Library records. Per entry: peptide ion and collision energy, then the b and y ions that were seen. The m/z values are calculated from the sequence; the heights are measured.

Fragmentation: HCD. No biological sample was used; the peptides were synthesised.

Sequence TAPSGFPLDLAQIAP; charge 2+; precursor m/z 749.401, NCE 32
116.071 ... 100% y1
173.092 ... 13% b2
187.108 ... 66% y2
561.267 ... 25% b6
886.430 ... 22% b9
999.515 ... 16% b10
1070.552 ... 13% b11
1198.610 ... 32% b12
1311.694 ... 4% b13
1382.731 ... 4% b14

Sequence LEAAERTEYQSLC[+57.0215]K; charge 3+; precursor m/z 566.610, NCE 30
147.113 ... 10% y1
243.134 ... 21% b2
307.143 ... 9% y2
314.171 ... 2% b3
507.260 ... 6% y4
592.790 ... 2% y9²⁺
596.286 ... 2% b10²⁺
635.318 ... 3% y5
657.311 ... 8% y10²⁺
692.830 ... 14% y11²⁺
728.348 ... 100% y12²⁺
792.870 ... 31% y13²⁺
798.381 ... 5% y6

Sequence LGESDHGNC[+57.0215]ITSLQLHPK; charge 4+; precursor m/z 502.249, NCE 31
147.113 ... 17% y1
171.113 ... 39% b2
244.166 ... 100% y2
247.658 ... 3% y4²⁺
300.155 ... 5% b3
311.687 ... 6% y5²⁺
368.229 ... 19% y6²⁺
381.224 ... 36% y3
405.672 ... 6% b8²⁺
411.745 ... 18% y7²⁺
462.269 ... 20% y8²⁺
485.688 ... 49% b9²⁺
494.309 ... 51% y4
542.230 ... 8% b10²⁺
569.614 ... 6% y15³⁺
592.754 ... 11% b11²⁺
612.628 ... 6% y16³⁺
622.367 ... 84% y5
631.635 ... 46% y17³⁺
636.270 ... 4% b12²⁺
684.359 ... 4% y12²⁺
735.451 ... 32% y6
752.888 ... 5% y13²⁺
810.338 ... 9% b8
822.483 ... 84% y7
853.918 ... 5% y15²⁺
923.531 ... 94% y8
970.368 ... 29% b9
1512.675 ... 3% b14

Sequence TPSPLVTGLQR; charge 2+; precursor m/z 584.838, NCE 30
175.119 ... 8% y1
199.108 ... 69% b2
286.140 ... 37% b3
287.669 ... 1% y5²⁺
303.178 ... 4% y2
337.203 ... 1% y6²⁺
383.193 ... 3% b4
393.745 ... 1% y7²⁺
416.262 ... 3% y3
442.272 ... 100% y8²⁺
473.283 ... 22% y4
485.788 ... 49% y9²⁺
496.277 ... 7% b5
534.314 ... 41% y10²⁺
574.331 ... 64% y5
595.345 ... 8% b6
673.399 ... 40% y6
696.393 ... 1% b7
786.483 ... 15% y7
866.498 ... 1% b9
883.536 ... 70% y8
970.568 ... 40% y9
994.557 ... 1% b10
1067.621 ... 2% y10

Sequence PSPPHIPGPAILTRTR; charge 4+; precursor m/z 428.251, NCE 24
175.119 ... 1% y1
185.092 ... 3% b2
258.632 ... 19% b5²⁺
282.145 ... 1% b3
309.863 ... 1% y8³⁺
315.174 ... 11% b6²⁺
361.221 ... 24% y10³⁺
379.198 ... 1% b4
398.915 ... 1% y11³⁺
444.602 ... 1% y12³⁺
464.290 ... 4% y8²⁺
476.953 ... 1% y13³⁺
492.801 ... 5% y9²⁺
509.304 ... 13% y14³⁺
516.257 ... 22% b5
533.315 ... 1% y4
538.314 ... 4% y15³⁺
541.327 ... 100% y10²⁺
597.870 ... 2% y11²⁺
629.341 ... 4% b6
646.399 ... 1% y5
666.399 ... 1% y12²⁺
714.925 ... 2% y13²⁺

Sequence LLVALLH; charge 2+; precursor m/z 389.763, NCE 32
156.077 ... 100% y1
227.175 ... 24% b2
269.161 ... 37% y2
326.244 ... 2% b3
382.245 ... 9% y3
397.281 ... 7% b4
453.282 ... 22% y4
510.365 ... 1% b5
552.350 ... 21% y5
665.434 ... 4% y6